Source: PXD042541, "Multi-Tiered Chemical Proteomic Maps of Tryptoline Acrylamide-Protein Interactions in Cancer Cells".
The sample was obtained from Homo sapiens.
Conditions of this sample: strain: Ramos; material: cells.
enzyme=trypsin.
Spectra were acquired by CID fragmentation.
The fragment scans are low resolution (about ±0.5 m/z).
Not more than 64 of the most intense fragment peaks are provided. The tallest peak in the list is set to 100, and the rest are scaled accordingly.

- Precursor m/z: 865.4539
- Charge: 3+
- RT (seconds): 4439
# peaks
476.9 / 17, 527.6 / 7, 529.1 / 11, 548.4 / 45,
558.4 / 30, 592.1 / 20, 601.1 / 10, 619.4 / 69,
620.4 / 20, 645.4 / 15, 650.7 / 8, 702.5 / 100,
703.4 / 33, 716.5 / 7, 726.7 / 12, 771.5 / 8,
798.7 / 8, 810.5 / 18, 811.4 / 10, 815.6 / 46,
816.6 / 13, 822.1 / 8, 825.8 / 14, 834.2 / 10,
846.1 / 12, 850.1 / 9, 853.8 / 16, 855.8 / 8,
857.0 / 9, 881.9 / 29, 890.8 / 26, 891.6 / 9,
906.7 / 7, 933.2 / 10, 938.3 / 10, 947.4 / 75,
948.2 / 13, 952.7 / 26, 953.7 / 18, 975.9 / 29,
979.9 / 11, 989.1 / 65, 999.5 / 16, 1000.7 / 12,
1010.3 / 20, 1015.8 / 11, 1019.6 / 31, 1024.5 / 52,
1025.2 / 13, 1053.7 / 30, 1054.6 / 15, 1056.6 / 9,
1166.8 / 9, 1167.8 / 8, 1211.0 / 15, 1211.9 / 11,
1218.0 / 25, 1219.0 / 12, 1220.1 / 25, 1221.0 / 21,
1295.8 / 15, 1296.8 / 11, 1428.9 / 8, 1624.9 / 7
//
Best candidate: (+304.21)-QDAPPWGSGVELTHLGSPSAQR
Posterior probability: 99%
Modifications: a TMTpro tag on the N-terminus | Chemical formula: C107[13C]7H177N31[15N]2O36 | Explained intensity: 65% | Bond coverage: 16 of 21 | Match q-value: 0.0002 | Protein: PH and SEC7 domain-containing protein 4 (PSD4, Q8NDX1) | Taxon: Homo sapiens | Precursor neutral mass: 2593.340 Da
Peaks accounted for: 476.9 y9^2+; 527.6 y10^2+; 548.4 b2; 558.4 y5; 601.1 b9^2+; 619.4 b3; 620.4 b3 isotope; 645.4 y6; 702.5 y7; 703.4 y7 isotope; 716.5 b4; 726.7 y14^2+; 771.5 b12^2+; 815.6 y8; 816.6 y8 isotope; 822.1 b13^2+; 890.8 b14^2+; 938.3 b15-18^2+; 947.4 b15^2+; 952.7 y9; 953.7 y9 isotope; 975.9 b16^2+; 999.5 b6; 1000.7 b6 isotope; 1010.3 b17-18^2+; 1024.5 y20^2+; 1053.7 y10; 1054.6 y10 isotope; 1056.6 b7; 1166.8 y11; 1211.0 b21^2+; 1295.8 y12; 1296.8 y12 isotope; 1428.9 b11; 1624.9 b13-18